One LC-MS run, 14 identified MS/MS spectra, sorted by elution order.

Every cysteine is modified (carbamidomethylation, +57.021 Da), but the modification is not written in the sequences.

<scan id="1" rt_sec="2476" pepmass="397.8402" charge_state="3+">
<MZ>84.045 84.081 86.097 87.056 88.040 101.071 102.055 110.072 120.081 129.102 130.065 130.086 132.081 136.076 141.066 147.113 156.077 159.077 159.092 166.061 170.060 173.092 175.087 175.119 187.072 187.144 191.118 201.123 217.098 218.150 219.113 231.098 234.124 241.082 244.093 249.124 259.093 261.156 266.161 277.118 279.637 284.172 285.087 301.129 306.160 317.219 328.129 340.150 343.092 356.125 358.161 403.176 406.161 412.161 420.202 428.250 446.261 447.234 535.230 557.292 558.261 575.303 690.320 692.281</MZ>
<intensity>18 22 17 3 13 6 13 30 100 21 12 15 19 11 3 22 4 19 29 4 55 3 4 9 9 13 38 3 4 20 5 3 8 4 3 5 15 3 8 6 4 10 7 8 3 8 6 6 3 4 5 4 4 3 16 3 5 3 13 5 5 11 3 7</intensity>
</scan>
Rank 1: WDAEDQYHK, probability 99%
Molecular formula: C53H70N14O18; Monoisotopic mass: 1190.4993 Da; Bond coverage: 4 of 8; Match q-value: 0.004
Identified fragments: {"147.113": "y(1)+", "284.172": "y(2)+", "447.234": "y(3)+", "690.320": "y(5)+", "129.102": "y(1)-H2O+", "130.086": "y(1)-NH3+", "266.161": "y(2)-H2O+", "558.261": "y(4)-NH3+", "279.637": "y(4)-NH3++", "84.045": "immonium E-H2O", "84.081": "immonium K-NH3", "88.040": "immonium D", "101.071": "immonium Q", "102.055": "immonium E", "110.072": "immonium H", "136.076": "immonium Y", "159.092": "immonium W"}

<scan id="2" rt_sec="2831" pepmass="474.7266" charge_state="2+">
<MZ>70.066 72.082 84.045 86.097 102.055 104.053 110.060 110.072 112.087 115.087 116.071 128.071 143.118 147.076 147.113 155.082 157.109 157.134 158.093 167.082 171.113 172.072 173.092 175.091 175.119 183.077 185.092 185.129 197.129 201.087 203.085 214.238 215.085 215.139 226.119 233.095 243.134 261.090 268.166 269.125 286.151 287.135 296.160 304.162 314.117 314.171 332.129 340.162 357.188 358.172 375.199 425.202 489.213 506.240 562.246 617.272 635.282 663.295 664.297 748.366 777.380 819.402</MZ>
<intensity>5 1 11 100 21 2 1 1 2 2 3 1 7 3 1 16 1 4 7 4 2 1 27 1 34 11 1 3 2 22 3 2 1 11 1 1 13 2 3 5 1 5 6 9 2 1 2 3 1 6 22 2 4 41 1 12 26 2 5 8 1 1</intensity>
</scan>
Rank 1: EALEMAER, probability 99%
Molecular formula: C38H65N11O15S; Monoisotopic mass: 947.4382 Da; Bond coverage: 7 of 7; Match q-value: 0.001
Identified fragments: {"175.119": "y(1)+", "304.162": "y(2)+", "375.199": "y(3)+", "506.240": "y(4)+", "635.282": "y(5)+", "748.366": "y(6)+", "819.402": "y(7)+", "201.087": "b(2)+", "314.171": "b(3)+", "157.109": "y(1)-H2O+", "158.093": "y(1)-NH3+", "286.151": "y(2)-H2O+", "287.135": "y(2)-NH3+", "357.188": "y(3)-H2O+", "358.172": "y(3)-NH3+", "489.213": "y(4)-NH3+", "617.272": "y(5)-H2O+", "183.077": "b(2)-H2O+", "296.160": "b(3)-H2O+", "425.202": "b(4)-H2O+", "102.055": "a(1)+", "173.092": "a(2)+", "157.134": "int(AL-CO)", "175.091": "int(MA-CO)", "185.129": "int(AL)", "203.085": "int(MA)", "215.139": "int(LE-CO)", "233.095": "int(EM-CO)", "243.134": "int(LE)", "261.090": "int(EM)", "314.117": "int(EMA-H2O)", "332.129": "int(EMA)", "84.045": "immonium E-H2O", "86.097": "immonium L/I", "104.053": "immonium M", "112.087": "immonium R-NH3"}

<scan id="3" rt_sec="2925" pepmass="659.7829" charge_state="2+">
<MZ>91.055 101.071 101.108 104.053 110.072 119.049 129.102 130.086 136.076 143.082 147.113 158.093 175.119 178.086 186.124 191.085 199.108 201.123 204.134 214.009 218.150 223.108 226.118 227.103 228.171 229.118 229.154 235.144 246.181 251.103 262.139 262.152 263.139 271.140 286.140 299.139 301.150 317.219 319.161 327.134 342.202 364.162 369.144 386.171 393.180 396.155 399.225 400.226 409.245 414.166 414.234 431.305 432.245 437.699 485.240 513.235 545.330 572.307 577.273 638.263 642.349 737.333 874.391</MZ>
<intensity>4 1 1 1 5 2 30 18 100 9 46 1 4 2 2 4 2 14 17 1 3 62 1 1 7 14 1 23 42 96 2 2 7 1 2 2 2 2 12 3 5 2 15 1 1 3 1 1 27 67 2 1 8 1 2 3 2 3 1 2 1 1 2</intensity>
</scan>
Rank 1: SMPEHVNMMDK, probability 90%
Molecular formula: C53H87N15O18S3; Monoisotopic mass: 1317.5516 Da; Bond coverage: 6 of 10; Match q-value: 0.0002
Identified fragments: {"147.113": "y(1)+", "262.139": "y(2)+", "393.180": "y(3)+", "638.263": "y(5)+", "737.333": "y(6)+", "874.391": "y(7)+", "437.699": "y(7)++", "129.102": "y(1)-H2O+", "130.086": "y(1)-NH3+", "191.085": "a(2)+", "101.108": "immonium K", "104.053": "immonium M", "110.072": "immonium H"}

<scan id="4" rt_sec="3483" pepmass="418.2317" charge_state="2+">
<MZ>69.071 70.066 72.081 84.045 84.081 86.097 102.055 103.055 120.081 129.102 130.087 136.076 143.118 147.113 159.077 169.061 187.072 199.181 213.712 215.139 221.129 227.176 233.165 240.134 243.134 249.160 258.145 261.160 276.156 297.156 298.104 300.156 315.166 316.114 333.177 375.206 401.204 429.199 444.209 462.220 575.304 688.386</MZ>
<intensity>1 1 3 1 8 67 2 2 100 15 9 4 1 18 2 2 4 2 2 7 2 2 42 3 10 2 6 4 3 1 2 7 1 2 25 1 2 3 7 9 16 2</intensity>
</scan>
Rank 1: FILEGEK, probability 99%
Molecular formula: C39H62N8O12; Monoisotopic mass: 834.4487 Da; Bond coverage: 6 of 6; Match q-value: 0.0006
Identified fragments: {"147.113": "y(1)+", "276.156": "y(2)+", "333.177": "y(3)+", "462.220": "y(4)+", "575.304": "y(5)+", "688.386": "y(6)+", "261.160": "b(2)+", "129.102": "y(1)-H2O+", "130.087": "y(1)-NH3+", "258.145": "y(2)-H2O+", "315.166": "y(3)-H2O+", "444.209": "y(4)-H2O+", "233.165": "a(2)+", "159.077": "int(EG-CO)", "169.061": "int(EG-H2O)", "187.072": "int(EG)", "199.181": "int(IL-CO)", "215.139": "int(LE-CO)", "227.176": "int(IL)", "243.134": "int(LE)", "298.104": "int(EGE-H2O)", "300.156": "int(LEG)", "316.114": "int(EGE)", "429.199": "int(LEGE)", "84.045": "immonium E-H2O", "84.081": "immonium K-NH3", "86.097": "immonium L/I", "102.055": "immonium E", "120.081": "immonium F"}

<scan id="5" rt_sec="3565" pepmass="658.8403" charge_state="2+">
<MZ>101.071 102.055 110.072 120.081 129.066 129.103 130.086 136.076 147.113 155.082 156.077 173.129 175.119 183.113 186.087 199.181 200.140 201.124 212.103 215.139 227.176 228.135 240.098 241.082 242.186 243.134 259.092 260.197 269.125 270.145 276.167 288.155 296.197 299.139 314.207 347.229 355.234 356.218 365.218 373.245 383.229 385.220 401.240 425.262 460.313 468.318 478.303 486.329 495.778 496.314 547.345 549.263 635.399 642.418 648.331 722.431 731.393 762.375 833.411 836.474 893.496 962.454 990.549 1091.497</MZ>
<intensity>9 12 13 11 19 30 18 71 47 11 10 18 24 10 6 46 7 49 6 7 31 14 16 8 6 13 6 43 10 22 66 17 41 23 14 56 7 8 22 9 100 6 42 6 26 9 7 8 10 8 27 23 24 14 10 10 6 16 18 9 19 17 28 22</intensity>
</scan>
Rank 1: EQTGGLDEVQIK, probability 90%
Molecular formula: C55H93N15O22; Monoisotopic mass: 1315.6620 Da; Bond coverage: 3 of 11; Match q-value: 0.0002
Identified fragments: {"147.113": "y(1)+", "260.197": "y(2)+", "731.393": "y(6)+", "129.103": "y(1)-H2O+", "130.086": "y(1)-NH3+", "242.186": "y(2)-H2O+", "240.098": "b(2)-H2O+", "241.082": "b(2)-NH3+", "102.055": "a(1)+", "101.071": "immonium Q"}
Likely interfering peptide: ILEEANVSADTR (2+), giving y(1)+ 175.119, b(2)+ 227.176, y(2)+ 276.167, b(3)+ 356.218, y(5)+ 549.263, y(6)+ 648.331, y(7)+ 762.375, y(8)+ 833.411, y(9)+ 962.454, y(10)+ 1091.497

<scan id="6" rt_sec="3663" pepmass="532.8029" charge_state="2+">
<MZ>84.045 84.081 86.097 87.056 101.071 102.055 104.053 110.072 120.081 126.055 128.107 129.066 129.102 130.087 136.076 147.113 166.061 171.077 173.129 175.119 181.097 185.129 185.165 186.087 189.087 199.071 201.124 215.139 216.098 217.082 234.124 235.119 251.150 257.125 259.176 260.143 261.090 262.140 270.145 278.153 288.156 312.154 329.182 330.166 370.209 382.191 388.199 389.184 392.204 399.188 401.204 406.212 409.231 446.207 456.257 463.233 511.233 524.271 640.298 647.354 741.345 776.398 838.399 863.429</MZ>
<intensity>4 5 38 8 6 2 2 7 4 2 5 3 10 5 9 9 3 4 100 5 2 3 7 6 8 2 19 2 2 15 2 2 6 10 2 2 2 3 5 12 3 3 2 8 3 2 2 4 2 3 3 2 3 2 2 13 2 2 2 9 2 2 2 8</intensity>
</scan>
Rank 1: VLNTLYVDK, probability 90%
Molecular formula: C49H81N11O15; Monoisotopic mass: 1063.5914 Da; Bond coverage: 3 of 8; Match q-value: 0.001
Identified fragments: {"147.113": "y(1)+", "262.140": "y(2)+", "524.271": "y(4)+", "129.102": "y(1)-H2O+", "130.087": "y(1)-NH3+", "185.165": "a(2)+", "84.081": "immonium K-NH3", "86.097": "immonium L/I", "87.056": "immonium N", "136.076": "immonium Y"}
Likely interfering peptide: SLSELAGQMK (2+), giving b(2)+ 201.124, y(2)+ 278.153, b(3)+ 288.156, y(3)+ 406.212, y(4)+ 463.233, y(6)+ 647.354, y(7)+ 776.398, y(8)+ 863.429

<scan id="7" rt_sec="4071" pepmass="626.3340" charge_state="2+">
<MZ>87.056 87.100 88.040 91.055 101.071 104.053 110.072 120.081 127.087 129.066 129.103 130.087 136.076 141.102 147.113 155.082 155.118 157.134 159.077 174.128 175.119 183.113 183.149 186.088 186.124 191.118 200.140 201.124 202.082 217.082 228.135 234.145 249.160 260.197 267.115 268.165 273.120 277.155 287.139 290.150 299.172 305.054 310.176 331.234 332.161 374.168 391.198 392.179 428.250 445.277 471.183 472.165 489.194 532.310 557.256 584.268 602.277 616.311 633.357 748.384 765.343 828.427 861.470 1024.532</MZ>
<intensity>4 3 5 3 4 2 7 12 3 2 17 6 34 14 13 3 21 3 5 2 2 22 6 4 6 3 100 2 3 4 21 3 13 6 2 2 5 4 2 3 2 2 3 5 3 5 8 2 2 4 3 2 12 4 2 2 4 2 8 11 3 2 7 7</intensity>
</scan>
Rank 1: NIYIDTSNALK, probability 99%
Molecular formula: C55H90N14O19; Monoisotopic mass: 1250.6507 Da; Bond coverage: 9 of 10; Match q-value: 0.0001
Identified fragments: {"147.113": "y(1)+", "260.197": "y(2)+", "331.234": "y(3)+", "445.277": "y(4)+", "532.310": "y(5)+", "633.357": "y(6)+", "748.384": "y(7)+", "861.470": "y(8)+", "1024.532": "y(9)+", "228.135": "b(2)+", "391.198": "b(3)+", "129.103": "y(1)-H2O+", "130.087": "y(1)-NH3+", "428.250": "y(4)-NH3+", "374.168": "b(3)-NH3+", "602.277": "b(5)-NH3+", "87.056": "a(1)+", "200.140": "a(2)+", "186.088": "int(NA)", "202.082": "int(SN)", "217.082": "int(DT)", "249.160": "int(IY-CO)", "273.120": "int(SNA)", "277.155": "int(IY)", "299.172": "int(NAL)", "392.179": "int(YID)", "88.040": "immonium D", "136.076": "immonium Y"}

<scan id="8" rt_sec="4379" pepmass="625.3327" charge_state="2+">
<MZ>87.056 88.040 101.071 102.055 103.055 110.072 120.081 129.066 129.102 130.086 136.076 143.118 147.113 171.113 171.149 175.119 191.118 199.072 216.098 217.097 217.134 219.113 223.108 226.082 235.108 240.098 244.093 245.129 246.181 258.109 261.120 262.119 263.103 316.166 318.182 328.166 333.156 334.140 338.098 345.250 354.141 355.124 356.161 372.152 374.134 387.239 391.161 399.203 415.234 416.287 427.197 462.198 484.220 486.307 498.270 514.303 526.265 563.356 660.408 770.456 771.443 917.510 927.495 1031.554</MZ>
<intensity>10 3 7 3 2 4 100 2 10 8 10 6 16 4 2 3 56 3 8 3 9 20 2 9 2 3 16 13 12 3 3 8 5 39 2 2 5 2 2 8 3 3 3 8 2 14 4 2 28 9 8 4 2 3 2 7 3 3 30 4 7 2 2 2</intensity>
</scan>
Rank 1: AFNEQPFAVVK, probability 99%
Molecular formula: C59H88N14O16; Monoisotopic mass: 1248.6503 Da; Bond coverage: 9 of 10; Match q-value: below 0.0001
Identified fragments: {"147.113": "y(1)+", "246.181": "y(2)+", "345.250": "y(3)+", "416.287": "y(4)+", "563.356": "y(5)+", "660.408": "y(6)+", "917.510": "y(8)+", "1031.554": "y(9)+", "219.113": "b(2)+", "333.156": "b(3)+", "462.198": "b(4)+", "129.102": "y(1)-H2O+", "130.086": "y(1)-NH3+", "771.443": "y(7)-NH3+", "191.118": "a(2)+", "143.118": "int(AV-CO)", "171.113": "int(AV)", "216.098": "int(NE-CO)", "217.134": "int(PF-CO)", "226.082": "int(NE-H2O)", "240.098": "int(EQ-H2O)", "244.093": "int(NE)", "245.129": "int(PF)", "258.109": "int(EQ)", "262.119": "int(FN)", "316.166": "int(PFA)", "318.182": "int(FAV)", "354.141": "int(NEQ-H2O)", "372.152": "int(NEQ)", "391.161": "int(FNE)", "415.234": "int(PFAV)", "514.303": "int(PFAVV)", "87.056": "immonium N", "101.071": "immonium Q", "102.055": "immonium E", "120.081": "immonium F"}

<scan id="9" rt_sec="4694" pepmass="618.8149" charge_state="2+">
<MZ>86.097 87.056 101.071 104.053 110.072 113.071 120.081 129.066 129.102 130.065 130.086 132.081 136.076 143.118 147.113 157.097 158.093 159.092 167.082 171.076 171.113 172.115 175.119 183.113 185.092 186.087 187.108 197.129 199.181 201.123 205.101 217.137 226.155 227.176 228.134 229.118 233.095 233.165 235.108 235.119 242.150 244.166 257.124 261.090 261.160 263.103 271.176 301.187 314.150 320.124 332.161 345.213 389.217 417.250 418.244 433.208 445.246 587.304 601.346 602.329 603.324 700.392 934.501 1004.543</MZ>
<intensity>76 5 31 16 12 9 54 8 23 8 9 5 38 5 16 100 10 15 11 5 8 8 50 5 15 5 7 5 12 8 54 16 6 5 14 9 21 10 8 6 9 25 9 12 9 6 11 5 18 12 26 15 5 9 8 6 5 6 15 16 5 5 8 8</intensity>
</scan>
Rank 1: TMGDFLQVTPK, probability 90%
Molecular formula: C55H89N13O17S; Monoisotopic mass: 1235.6220 Da; Bond coverage: 4 of 10; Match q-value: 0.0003
Identified fragments: {"147.113": "y(1)+", "244.166": "y(2)+", "345.213": "y(3)+", "1004.543": "y(9)+", "233.095": "b(2)+", "129.102": "y(1)-H2O+", "130.086": "y(1)-NH3+", "226.155": "y(2)-H2O+", "205.101": "a(2)+", "320.124": "int(GDF)", "389.217": "int(FLQ)", "433.208": "int(GDFL)", "86.097": "immonium L/I", "101.071": "immonium Q", "104.053": "immonium M", "120.081": "immonium F"}

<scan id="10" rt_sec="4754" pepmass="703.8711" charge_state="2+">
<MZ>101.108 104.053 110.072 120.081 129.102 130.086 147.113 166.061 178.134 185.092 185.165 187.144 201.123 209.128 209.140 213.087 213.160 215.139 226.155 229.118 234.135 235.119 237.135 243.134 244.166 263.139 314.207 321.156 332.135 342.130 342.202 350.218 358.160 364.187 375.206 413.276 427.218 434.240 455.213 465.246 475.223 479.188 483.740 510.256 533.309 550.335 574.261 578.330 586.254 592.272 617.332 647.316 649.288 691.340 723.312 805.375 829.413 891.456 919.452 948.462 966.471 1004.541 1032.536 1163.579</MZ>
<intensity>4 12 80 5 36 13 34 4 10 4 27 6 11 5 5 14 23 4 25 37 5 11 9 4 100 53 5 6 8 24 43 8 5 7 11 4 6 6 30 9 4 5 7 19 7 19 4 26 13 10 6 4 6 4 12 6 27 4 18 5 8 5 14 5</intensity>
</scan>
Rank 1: IDLVHPDELMPK, probability 99%
Molecular formula: C63H103N15O19S; Monoisotopic mass: 1405.7275 Da; Bond coverage: 9 of 11; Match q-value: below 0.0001
Identified fragments: {"147.113": "y(1)+", "244.166": "y(2)+", "375.206": "y(3)+", "617.332": "y(5)+", "829.413": "y(7)+", "966.471": "y(8)+", "483.740": "y(8)++", "229.118": "b(2)+", "342.202": "b(3)+", "578.330": "b(5)+", "919.452": "b(8)+", "1032.536": "b(9)+", "1163.579": "b(10)+", "129.102": "y(1)-H2O+", "130.086": "y(1)-NH3+", "226.155": "y(2)-H2O+", "948.462": "y(8)-H2O+", "475.223": "y(8)-NH3++", "201.123": "a(2)+", "314.207": "a(3)+", "550.335": "a(5)+", "891.456": "a(8)+", "1004.541": "a(9)+", "185.092": "int(PD-CO)", "185.165": "int(LV-CO)", "209.140": "int(VH-CO)", "213.087": "int(PD)", "213.160": "int(LV)", "215.139": "int(EL-CO)", "235.119": "int(HP)", "237.135": "int(VH)", "243.134": "int(EL)", "342.130": "int(PDE)", "350.218": "int(LVH)", "358.160": "int(DEL)", "455.213": "int(PDEL)", "465.246": "int(DLVH)", "479.188": "int(HPDE)", "586.254": "int(PDELM)", "101.108": "immonium K", "104.053": "immonium M", "110.072": "immonium H"}

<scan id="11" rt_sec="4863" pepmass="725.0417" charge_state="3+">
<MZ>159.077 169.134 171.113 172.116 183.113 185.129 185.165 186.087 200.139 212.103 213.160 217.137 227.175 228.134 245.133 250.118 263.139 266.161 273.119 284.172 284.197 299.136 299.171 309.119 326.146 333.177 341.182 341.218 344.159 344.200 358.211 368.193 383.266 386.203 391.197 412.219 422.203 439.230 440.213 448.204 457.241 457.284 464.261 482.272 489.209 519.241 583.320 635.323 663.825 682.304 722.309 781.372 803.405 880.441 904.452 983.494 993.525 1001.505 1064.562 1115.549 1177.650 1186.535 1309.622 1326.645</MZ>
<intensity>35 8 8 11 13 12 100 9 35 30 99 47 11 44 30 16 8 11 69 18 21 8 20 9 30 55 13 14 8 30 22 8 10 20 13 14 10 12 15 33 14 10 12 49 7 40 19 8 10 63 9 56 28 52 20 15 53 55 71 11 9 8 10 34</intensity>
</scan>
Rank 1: VIMILNYPNNPTGYTPTHK, probability 99%
Molecular formula: C99H153N25O28S; Monoisotopic mass: 2172.1038 Da; Bond coverage: 11 of 18; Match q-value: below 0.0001
Identified fragments: {"284.172": "y(2)+", "482.272": "y(4)+", "583.320": "y(5)+", "803.405": "y(7)+", "904.452": "y(8)+", "1001.505": "y(9)+", "1115.549": "y(10)+", "1326.645": "y(12)+", "663.825": "y(12)++", "213.160": "b(2)+", "344.200": "b(3)+", "457.284": "b(4)+", "266.161": "y(2)-H2O+", "368.193": "y(3)-NH3+", "464.261": "y(4)-H2O+", "983.494": "y(9)-H2O+", "1309.622": "y(12)-NH3+", "185.165": "a(2)+", "326.146": "int(PNN)", "341.218": "int(ILN)", "391.197": "int(LNY)", "489.209": "int(NYPN)"}
Likely interfering peptide: SANIALVVYADGEK (2+), giving b(2)+ 159.077, b(3)+ 273.119, y(3)+ 333.177, b(4)+ 386.203, y(4)+ 448.204, b(5)+ 457.241, y(5)+ 519.241, y(6)+ 682.304, y(7)+ 781.372, y(8)+ 880.441, y(9)+ 993.525, y(10)+ 1064.562, y(11)+ 1177.650

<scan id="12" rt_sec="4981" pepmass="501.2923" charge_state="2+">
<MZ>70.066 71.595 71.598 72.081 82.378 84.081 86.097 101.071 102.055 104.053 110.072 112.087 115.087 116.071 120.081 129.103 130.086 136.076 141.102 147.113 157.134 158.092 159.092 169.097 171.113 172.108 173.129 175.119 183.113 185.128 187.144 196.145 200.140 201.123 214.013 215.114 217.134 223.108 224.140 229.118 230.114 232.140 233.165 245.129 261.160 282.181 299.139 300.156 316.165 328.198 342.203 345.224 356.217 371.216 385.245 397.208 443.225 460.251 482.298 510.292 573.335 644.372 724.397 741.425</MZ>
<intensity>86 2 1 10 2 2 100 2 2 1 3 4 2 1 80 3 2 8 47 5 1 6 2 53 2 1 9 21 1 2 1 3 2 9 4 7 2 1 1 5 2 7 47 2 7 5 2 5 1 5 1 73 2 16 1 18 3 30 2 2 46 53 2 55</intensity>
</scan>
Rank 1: IFPAIDIGR, probability 99%
Molecular formula: C47H76N12O12; Monoisotopic mass: 1000.5706 Da; Bond coverage: 7 of 8; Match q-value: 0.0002
Identified fragments: {"175.119": "y(1)+", "232.140": "y(2)+", "345.224": "y(3)+", "460.251": "y(4)+", "573.335": "y(5)+", "644.372": "y(6)+", "741.425": "y(7)+", "371.216": "y(7)++", "261.160": "b(2)+", "158.092": "y(1)-NH3+", "215.114": "y(2)-NH3+", "328.198": "y(3)-NH3+", "443.225": "y(4)-NH3+", "724.397": "y(7)-NH3+", "233.165": "a(2)+", "141.102": "int(PA-CO)", "157.134": "int(AI-CO)", "169.097": "int(PA)", "171.113": "int(IG)", "185.128": "int(AI)", "201.123": "int(ID-CO)", "217.134": "int(FP-CO)", "229.118": "int(ID)", "245.129": "int(FP)", "282.181": "int(PAI)", "300.156": "int(AID)", "316.165": "int(FPA)", "342.203": "int(IDI)", "397.208": "int(PAID)", "510.292": "int(PAIDI)", "70.066": "immonium P", "86.097": "immonium L/I", "112.087": "immonium R-NH3", "120.081": "immonium F"}

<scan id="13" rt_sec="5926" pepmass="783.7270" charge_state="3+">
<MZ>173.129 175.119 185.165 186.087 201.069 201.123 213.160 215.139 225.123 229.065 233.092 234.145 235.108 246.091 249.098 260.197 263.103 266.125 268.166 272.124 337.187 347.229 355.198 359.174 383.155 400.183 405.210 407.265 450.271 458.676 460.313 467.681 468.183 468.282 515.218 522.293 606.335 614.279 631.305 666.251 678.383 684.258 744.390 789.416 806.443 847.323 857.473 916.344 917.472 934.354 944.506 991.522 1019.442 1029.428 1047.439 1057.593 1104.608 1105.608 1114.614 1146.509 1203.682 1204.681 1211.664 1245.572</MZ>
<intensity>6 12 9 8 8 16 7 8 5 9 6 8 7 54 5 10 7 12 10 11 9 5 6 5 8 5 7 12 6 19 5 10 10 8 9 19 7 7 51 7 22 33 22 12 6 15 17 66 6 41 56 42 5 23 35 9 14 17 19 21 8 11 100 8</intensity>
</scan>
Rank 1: HQDSSEYSIVVLGQQGVDFLK, probability 99%
Molecular formula: C104H161N27O35; Monoisotopic mass: 2348.1648 Da; Bond coverage: 14 of 20; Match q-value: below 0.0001
Identified fragments: {"260.197": "y(2)+", "407.265": "y(3)+", "522.293": "y(4)+", "678.383": "y(6)+", "806.443": "y(7)+", "991.522": "y(9)+", "1104.608": "y(10)+", "1203.682": "y(11)+", "266.125": "b(2)+", "468.183": "b(4)+", "684.258": "b(6)+", "847.323": "b(7)+", "934.354": "b(8)+", "467.681": "b(8)++", "1047.439": "b(9)+", "1146.509": "b(10)+", "1245.572": "b(11)+", "789.416": "y(7)-NH3+", "917.472": "y(8)-NH3+", "249.098": "b(2)-NH3+", "666.251": "b(6)-H2O+", "916.344": "b(8)-H2O+", "458.676": "b(8)-H2O++", "1029.428": "b(9)-H2O+", "515.218": "b(9)-H2O++", "1019.442": "a(9)+", "173.129": "int(SI-CO)", "185.165": "int(IV-CO)", "186.087": "int(GQ)", "201.123": "int(SI)", "213.160": "int(IV)", "235.108": "int(DF-CO)", "263.103": "int(DF)", "272.124": "int(GVD)", "400.183": "int(QGVD)", "1105.608": "y(10)+ M+1", "1204.681": "y(11)+ M+1"}

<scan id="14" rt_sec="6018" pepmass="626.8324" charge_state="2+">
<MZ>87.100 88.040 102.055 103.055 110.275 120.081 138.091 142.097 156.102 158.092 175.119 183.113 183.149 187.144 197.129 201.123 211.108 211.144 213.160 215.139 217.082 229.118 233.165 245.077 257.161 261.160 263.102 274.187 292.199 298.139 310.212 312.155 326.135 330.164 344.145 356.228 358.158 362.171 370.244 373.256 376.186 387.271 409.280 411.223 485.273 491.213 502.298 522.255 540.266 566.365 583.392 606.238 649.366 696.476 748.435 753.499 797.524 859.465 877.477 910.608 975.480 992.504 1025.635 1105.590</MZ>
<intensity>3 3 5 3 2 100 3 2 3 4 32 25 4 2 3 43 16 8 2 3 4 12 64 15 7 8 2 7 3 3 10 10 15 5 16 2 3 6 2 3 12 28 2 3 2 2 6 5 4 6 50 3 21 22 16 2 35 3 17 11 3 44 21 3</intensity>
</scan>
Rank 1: FIDEVFDIVR, probability 99%
Molecular formula: C59H89N13O17; Monoisotopic mass: 1251.6499 Da; Bond coverage: 9 of 9; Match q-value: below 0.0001
Identified fragments: {"175.119": "y(1)+", "274.187": "y(2)+", "387.271": "y(3)+", "502.298": "y(4)+", "649.366": "y(5)+", "748.435": "y(6)+", "877.477": "y(7)+", "992.504": "y(8)+", "1105.590": "y(9)+", "261.160": "b(2)+", "376.186": "b(3)+", "158.092": "y(1)-NH3+", "257.161": "y(2)-NH3+", "370.244": "y(3)-NH3+", "485.273": "y(4)-NH3+", "859.465": "y(7)-H2O+", "975.480": "y(8)-NH3+", "233.165": "a(2)+", "213.160": "int(IV)", "217.082": "int(DE-CO)", "245.077": "int(DE)", "263.102": "int(FD)", "358.158": "int(IDE)", "362.171": "int(VFD)", "491.213": "int(DEVF)", "88.040": "immonium D", "102.055": "immonium E", "120.081": "immonium F"}
Likely interfering peptide: EVDLTLPLVVR (2+), giving b(2)+ 229.118, b(3)+ 344.145, y(3)+ 373.256, y(5)+ 583.392, y(6)+ 696.476, y(7)+ 797.524, y(8)+ 910.608, y(9)+ 1025.635

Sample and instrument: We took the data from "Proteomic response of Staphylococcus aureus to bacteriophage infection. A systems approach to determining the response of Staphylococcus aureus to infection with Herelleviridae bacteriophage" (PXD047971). Sample source (organism): Staphylococcus aureus. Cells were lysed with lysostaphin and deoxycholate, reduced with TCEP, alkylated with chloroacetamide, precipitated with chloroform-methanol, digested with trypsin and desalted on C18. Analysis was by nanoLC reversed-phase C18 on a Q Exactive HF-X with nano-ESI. Recorded for this sample: strain: SA191REV (sequence type 239); material: cells; medium: LB. The proteins underwent trypsin digestion.